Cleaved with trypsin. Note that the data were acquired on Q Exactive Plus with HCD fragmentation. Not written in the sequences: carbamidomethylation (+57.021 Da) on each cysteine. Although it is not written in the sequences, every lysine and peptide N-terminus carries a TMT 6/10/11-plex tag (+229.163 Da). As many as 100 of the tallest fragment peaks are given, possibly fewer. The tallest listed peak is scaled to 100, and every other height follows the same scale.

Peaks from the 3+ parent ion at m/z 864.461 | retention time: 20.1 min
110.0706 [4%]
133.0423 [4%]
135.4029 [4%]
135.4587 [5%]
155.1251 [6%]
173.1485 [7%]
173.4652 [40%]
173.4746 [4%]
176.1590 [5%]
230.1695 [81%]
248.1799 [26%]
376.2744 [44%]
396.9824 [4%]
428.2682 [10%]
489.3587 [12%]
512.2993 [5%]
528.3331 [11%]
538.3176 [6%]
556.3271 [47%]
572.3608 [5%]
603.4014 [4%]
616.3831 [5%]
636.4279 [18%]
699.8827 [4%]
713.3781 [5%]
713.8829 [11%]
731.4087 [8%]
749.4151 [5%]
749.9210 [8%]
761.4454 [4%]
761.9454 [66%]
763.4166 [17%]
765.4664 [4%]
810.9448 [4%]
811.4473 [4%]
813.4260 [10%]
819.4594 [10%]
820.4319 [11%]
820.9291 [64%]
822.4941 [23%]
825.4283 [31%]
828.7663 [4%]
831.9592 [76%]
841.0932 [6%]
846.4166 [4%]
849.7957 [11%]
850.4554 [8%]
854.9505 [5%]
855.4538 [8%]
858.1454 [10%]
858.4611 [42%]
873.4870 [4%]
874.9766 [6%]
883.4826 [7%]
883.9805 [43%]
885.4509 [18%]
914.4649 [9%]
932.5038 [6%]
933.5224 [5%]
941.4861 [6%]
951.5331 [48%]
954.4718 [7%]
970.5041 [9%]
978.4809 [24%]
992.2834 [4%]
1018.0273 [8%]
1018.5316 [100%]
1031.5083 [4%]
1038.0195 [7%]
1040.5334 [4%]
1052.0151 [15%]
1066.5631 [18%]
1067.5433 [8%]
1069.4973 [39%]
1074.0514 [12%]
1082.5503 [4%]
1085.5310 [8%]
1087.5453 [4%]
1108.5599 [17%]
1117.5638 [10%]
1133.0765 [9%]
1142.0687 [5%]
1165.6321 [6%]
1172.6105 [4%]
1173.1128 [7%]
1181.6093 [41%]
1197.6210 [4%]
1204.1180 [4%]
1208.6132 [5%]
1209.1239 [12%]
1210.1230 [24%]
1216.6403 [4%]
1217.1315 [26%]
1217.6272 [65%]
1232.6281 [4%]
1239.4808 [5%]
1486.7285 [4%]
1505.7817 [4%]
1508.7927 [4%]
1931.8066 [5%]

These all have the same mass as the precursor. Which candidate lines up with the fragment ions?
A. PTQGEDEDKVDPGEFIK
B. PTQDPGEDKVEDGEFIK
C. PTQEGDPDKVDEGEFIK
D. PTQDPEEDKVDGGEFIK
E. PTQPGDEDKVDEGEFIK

PTQPGDEDKVDEGEFIK, choice E. For the b and y ions, the match counts are 14 for A, 24 for B, 24 for C, 14 for D and 27 for E.

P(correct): 99%
Annotated peaks:
230.17  cleaved tag
376.27  y1
428.27  b2
489.36  y2
528.33  a3
538.32  b3-H2O
556.33  b3
572.36  int DKV
636.43  y3
713.88  b9^2
761.95  y9^2
763.42  b10^2
765.47  y4
810.94  y10-NH3^2
811.45  y10-NH3^2 iso1
819.46  y10^2
820.93  b11^2
822.49  y5
825.43  b6
858.46  precursor-H2O^3
874.98  y11-H2O^2
883.98  y11^2
885.45  b12^2
933.52  y6-H2O
941.49  y12^2
951.53  y6
954.47  b7
978.48  b14^2
1018.53  y14^2
1052.02  b15^2
1066.56  y7
1069.50  b8
1074.05  y15-NH3^2
1082.55  y15^2
1108.56  b16^2
1133.08  y16^2
1165.63  y8
1508.79  b10-NH3